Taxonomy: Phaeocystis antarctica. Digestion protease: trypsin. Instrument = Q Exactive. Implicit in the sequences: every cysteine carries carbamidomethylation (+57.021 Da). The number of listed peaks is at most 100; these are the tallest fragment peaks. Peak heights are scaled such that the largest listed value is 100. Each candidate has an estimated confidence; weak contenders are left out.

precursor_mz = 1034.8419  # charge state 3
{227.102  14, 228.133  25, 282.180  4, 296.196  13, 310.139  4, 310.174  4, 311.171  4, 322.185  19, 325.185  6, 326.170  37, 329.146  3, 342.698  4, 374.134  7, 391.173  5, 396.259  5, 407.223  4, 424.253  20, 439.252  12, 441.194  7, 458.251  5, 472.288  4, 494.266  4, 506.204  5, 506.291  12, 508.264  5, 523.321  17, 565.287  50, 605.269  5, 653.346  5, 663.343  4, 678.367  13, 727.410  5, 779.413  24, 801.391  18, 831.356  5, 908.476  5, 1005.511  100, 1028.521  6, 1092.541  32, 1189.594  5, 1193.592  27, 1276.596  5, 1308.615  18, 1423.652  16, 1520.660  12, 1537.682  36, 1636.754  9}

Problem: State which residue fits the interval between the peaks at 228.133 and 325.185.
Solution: The step is 97.052; proline (P) has residue mass 97.053 and matches it.

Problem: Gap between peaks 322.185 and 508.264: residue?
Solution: Delta = 186.079; match: tryptophan (W) (residue mass 186.079).

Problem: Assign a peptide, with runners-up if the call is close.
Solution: LNPVVGFWDPLDIVNDDTSPETIGWFR [0.99]

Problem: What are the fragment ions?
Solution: 227.102 (int(PE)) | 228.133 (b2) | 296.196 (int(PVV)) | 311.171 (int(NPV)) | 322.185 (y2) | 325.185 (b3) | 326.170 (int(DPL)) | 329.146 (int(VND)) | 391.173 (int(GFW)) | 396.259 (a4) | 407.223 (b4-NH3) | 424.253 (b4) | 439.252 (int(PLDI)) | 441.194 (int(DPLD)) | 506.204 (int(GFWD)) | 506.291 (b5-NH3) | 508.264 (y3) | 523.321 (b5) | 565.287 (y4) | 678.367 (y5) | 727.410 (b7) | 779.413 (y6) | 1005.511 (y8) | 1028.521 (b9) | 1092.541 (y9) | 1193.592 (y10) | 1308.615 (y11) | 1423.652 (y12) | 1520.660 (y13-NH3) | 1537.682 (y13) | 1636.754 (y14)

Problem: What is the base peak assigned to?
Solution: m/z 1005.511, ion y8, the last 8 residues (PETIGWFR), charge 1+.

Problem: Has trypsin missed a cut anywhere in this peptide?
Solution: Missed sites: 0.